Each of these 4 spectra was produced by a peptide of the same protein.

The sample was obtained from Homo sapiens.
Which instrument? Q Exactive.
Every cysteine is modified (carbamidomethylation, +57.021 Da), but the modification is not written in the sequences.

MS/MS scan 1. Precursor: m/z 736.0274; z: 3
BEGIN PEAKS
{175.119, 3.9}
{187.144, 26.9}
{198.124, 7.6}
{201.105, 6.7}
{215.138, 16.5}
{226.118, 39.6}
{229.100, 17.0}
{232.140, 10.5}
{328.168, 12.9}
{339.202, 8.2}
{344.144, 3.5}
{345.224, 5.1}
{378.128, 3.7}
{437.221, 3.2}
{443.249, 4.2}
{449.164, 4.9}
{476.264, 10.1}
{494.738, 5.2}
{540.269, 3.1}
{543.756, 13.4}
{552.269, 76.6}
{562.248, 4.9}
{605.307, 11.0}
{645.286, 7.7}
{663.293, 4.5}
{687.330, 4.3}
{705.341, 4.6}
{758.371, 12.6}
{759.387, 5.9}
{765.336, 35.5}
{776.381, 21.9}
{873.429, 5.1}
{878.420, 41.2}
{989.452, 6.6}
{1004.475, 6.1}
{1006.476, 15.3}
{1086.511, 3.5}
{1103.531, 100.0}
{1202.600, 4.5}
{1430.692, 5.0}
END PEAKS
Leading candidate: TLLDDFAPMVPQLCEMLGR, firm, 99%
Peak identities: 1103.531 is parent^2 | 552.269 is y9^2 | 878.420 is y7 | 226.118 is PQ internal | 765.336 is y6 | 187.144 is a2 | 776.381 is b7 | 229.100 is PM internal | 215.138 is b2 | 1006.476 is y8 | 543.756 is y9-17^2 | 328.168 is PMV internal | 758.371 is b7-18 | 605.307 is y5 | 232.140 is y2 | 476.264 is y4 | 339.202 is PQL internal | 198.124 is PQ-28 internal | 201.105 is PM-28 internal | 989.452 is y8-17 | 1004.475 is b9 | 494.738 is y8-18^2 | 345.224 is y3 | 873.429 is b8 | 1430.692 is y12 | 449.164 is DDFA internal | 705.341 is b6 | 1202.600 is y10 | 687.330 is b6-18 | 443.249 is b4 | 175.119 is y1 | 378.128 is DDF internal | 1086.511 is y9-17 | 344.144 is LDD internal | 540.269 is b5-18

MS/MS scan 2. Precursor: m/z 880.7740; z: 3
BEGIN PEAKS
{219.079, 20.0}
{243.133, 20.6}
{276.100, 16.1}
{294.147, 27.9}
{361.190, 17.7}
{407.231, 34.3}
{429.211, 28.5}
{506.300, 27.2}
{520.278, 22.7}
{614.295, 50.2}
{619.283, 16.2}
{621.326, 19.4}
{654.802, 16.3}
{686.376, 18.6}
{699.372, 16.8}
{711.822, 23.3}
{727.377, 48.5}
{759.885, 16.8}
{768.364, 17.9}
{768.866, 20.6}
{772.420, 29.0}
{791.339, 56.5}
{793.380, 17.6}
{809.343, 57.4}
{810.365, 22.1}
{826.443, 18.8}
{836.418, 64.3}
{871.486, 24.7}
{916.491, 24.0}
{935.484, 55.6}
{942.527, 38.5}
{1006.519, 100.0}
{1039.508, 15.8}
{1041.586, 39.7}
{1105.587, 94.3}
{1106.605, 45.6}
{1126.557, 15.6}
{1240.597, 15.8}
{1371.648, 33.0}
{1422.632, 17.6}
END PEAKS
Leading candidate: ECKYDLPPYAANIVAVSQDVLM[+15.9949]K, firm, 99%
Peak identities: 1006.519 is y9 | 1105.587 is y10 | 836.418 is y7 | 809.343 is b6 | 791.339 is b6-18 | 935.484 is y8 | 614.295 is PPYAAN internal | 1106.605 is y10 isotope | 1041.586 is y10-64 | 942.527 is y9-64 | 407.231 is y3 | 772.420 is y7-64 | 429.211 is PPYA internal | 294.147 is y2 | 506.300 is y4 | 871.486 is y8-64 | 916.491 is y17^2 | 711.822 is b12^2 | 520.278 is KYDL internal | 768.866 is b13^2 isotope | 621.326 is y5 | 768.364 is b13^2 | 1422.632 is b12 | 654.802 is b11^2 | 619.283 is b10^2

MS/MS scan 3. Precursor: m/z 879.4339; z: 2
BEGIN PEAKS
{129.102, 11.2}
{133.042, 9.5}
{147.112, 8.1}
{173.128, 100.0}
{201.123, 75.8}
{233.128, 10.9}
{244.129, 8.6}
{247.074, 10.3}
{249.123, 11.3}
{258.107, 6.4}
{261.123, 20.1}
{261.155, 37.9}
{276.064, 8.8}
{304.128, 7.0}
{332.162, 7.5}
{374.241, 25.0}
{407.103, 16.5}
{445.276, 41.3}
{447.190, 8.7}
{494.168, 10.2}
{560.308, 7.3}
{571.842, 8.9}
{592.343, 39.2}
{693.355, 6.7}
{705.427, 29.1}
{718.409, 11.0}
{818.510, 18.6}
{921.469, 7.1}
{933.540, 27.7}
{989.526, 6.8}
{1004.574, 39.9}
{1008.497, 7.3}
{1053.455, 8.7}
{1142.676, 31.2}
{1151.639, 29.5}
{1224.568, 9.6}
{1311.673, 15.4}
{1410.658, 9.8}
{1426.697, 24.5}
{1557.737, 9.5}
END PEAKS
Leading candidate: SLMDCFADILFALNK, firm, 99%
Peak identities: 173.128 is a2 | 201.123 is b2 | 445.276 is y4 | 1004.574 is y9 | 592.343 is y5 | 261.155 is y2 | 1151.639 is y10 | 705.427 is y6 | 933.540 is y8 | 374.241 is y3 | 1426.697 is y12 | 818.510 is y7 | 407.103 is MDC internal | 1311.673 is y11 | 129.102 is y1-18 | 247.074 is MD internal | 494.168 is DCFA internal | 133.042 is immonium C(cam) | 1557.737 is y13 | 276.064 is DC internal | 447.190 is b4 | 244.129 is y2-17 | 147.112 is y1 | 332.162 is b3

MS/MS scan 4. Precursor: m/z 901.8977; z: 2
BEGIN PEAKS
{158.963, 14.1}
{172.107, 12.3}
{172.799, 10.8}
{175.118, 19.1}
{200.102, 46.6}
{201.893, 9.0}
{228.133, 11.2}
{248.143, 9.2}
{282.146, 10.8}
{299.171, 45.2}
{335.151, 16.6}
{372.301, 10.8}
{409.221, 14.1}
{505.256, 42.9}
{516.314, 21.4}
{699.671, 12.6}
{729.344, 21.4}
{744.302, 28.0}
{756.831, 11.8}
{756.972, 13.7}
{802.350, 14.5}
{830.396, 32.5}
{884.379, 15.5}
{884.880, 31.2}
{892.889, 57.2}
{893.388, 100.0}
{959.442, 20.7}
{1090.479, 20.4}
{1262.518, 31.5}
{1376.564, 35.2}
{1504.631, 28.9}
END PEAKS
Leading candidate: QAVQNGDMETSHGICR, firm, 99%
Peak identities: 893.388 is parent-17^2 | 892.889 is parent-18^2 | 200.102 is b2 | 299.171 is b3 | 505.256 is y4 | 1376.564 is y12 | 830.396 is y7 | 1262.518 is y11 | 1504.631 is y13 | 744.302 is y13-17^2 | 729.344 is y6 | 959.442 is y8 | 1090.479 is y9 | 175.118 is y1 | 335.151 is y2 | 802.350 is y14^2 | 409.221 is b4-18 | 172.107 is a2 | 228.133 is VQ internal | 282.146 is b3-17

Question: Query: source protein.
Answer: Importin-13 (IPO13, O94829).

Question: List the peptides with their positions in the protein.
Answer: QAVQNGDMETSHGICR (295-310), ECKYDLPPYAANIVAVSQDVLMK (557-579), TLLDDFAPMVPQLCEMLGR (715-733), SLMDCFADILFALNK (880-894).

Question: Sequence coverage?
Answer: Out of 963 residues, 73; that is 8%.